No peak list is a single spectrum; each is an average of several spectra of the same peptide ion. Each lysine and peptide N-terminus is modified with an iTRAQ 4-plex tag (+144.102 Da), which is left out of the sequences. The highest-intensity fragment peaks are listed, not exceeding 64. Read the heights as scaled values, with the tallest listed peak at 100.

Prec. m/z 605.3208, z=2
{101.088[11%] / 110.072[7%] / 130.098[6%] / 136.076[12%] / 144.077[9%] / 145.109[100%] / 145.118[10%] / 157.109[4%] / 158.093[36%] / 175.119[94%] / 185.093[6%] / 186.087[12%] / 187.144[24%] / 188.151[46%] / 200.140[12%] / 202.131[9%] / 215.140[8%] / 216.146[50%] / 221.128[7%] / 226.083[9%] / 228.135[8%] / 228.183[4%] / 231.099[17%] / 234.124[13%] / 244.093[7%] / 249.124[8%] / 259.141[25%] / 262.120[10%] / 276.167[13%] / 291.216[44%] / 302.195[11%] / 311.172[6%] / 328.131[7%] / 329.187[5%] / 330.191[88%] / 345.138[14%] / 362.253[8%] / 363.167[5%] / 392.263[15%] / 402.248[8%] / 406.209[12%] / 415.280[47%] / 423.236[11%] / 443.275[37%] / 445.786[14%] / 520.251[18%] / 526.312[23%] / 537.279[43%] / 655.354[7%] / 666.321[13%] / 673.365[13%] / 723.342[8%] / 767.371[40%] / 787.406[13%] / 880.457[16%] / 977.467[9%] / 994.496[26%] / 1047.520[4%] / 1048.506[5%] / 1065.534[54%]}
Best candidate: ANITENFTR [0.99]
Calculated monoisotopic mass: 1208.6271 Da | Explained intensity: 79% | Bond coverage: 8 of 8 | Protein match: Protein TOC75-3, chloroplastic (TOC75-3, Q9STE8)
Assigned peaks:
y1 +R 175.119
y2 +T 276.167
y3 +F 423.236
y4 +N 537.279
y5 +E 666.321
y6 +T 767.371
y7 +I 880.457
y8 +N 994.496
b1 +A 216.146
b2 +N 330.191
b3 +I 443.275
b5 +TE 673.365
b6 +N 787.406
y1-18 157.109
y1-17 158.093
y2-17 259.141
y3-17 406.209
y4-17 520.251
y8-17 977.467
b4-18 526.312
b5-18 655.354
a1 188.151
a2 302.195
a3 415.280
internal IT-28 187.144
internal NI-28 200.140
internal IT 215.140
internal FT-28 221.128
internal EN-18 226.083
internal NI 228.135
internal TE 231.099
internal NF-28 234.124
internal EN 244.093
internal FT 249.124
internal NF 262.120
internal NIT-18 311.172
internal NIT 329.187
internal TEN 345.138
internal NFT 363.167
cleaved tag 145.109

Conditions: Taxonomy: Arabidopsis thaliana. Ion dissociation was performed by HCD.